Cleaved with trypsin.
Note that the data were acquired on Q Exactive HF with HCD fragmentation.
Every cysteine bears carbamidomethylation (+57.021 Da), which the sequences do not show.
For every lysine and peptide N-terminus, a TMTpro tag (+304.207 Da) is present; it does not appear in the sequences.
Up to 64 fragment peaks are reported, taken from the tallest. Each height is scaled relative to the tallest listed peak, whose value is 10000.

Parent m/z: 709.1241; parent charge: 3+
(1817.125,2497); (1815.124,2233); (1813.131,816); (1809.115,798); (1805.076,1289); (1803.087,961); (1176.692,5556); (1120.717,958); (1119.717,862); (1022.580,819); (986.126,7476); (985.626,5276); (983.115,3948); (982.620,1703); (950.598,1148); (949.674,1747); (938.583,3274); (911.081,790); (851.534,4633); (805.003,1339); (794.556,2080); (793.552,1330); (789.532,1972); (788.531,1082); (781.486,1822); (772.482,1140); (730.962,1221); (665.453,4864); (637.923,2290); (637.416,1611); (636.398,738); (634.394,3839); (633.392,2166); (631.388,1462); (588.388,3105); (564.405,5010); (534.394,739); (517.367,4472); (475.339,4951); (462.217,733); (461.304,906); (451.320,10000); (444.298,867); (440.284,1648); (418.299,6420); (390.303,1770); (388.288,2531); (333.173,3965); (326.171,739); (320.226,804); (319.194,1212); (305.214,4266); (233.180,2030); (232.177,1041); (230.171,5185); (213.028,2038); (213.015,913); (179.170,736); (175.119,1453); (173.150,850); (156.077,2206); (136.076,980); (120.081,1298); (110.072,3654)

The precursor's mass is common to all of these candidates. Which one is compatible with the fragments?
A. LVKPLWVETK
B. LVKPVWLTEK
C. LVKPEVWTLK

Option C.

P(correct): 0.99
Annotation: y1+ +K (451.32), y2+ +L (564.41), y3+ +T (665.45), y4+ +W (851.53), y5+ +V (950.60), y7+ +PE (1176.69), y8++ +K (805.00), b1+ +L (418.30), b2+ +V (517.37), b3+ +K (949.67), b3++ (475.34), b5++ +PE (588.39), b6++ +V (637.92), b7++ +W (730.96), b8++ +T (781.49), b8-H2O++ (772.48), a1+ (390.30), internal PEV (326.17), tag ion (305.21)